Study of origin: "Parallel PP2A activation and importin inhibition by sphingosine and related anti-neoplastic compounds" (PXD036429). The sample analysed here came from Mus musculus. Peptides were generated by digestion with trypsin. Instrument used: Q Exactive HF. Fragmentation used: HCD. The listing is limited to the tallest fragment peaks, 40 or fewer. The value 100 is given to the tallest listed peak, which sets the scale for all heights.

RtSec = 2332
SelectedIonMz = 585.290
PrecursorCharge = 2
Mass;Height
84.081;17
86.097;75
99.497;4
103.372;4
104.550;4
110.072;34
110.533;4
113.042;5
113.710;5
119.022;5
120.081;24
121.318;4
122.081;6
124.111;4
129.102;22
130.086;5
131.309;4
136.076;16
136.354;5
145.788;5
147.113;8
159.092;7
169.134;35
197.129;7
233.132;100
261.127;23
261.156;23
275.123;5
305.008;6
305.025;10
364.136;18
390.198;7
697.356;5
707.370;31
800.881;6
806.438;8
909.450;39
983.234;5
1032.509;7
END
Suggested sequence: M(+15.99)ICVGFLEGGK
Est. probability: 99%
Formula: C51H84N12O15S2
Calculated monoisotopic mass: 1168.5621 Da
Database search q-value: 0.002
Order not fixed by the main ion series: M1-I2, G5-L7
Peak labels: y1 (147.113) | y3 (261.156) | y4 (390.198) | y7 (707.370) | y8 (806.438) | y9 (909.450) | b2 (261.127) | b3 (364.136) | y1-H2O (129.102) | y1-NH3 (130.086) | b2-CH4SO (197.129) | a2 (233.132) | imm. K-NH3 (84.081) | imm. L/I (86.097) | imm. F (120.081)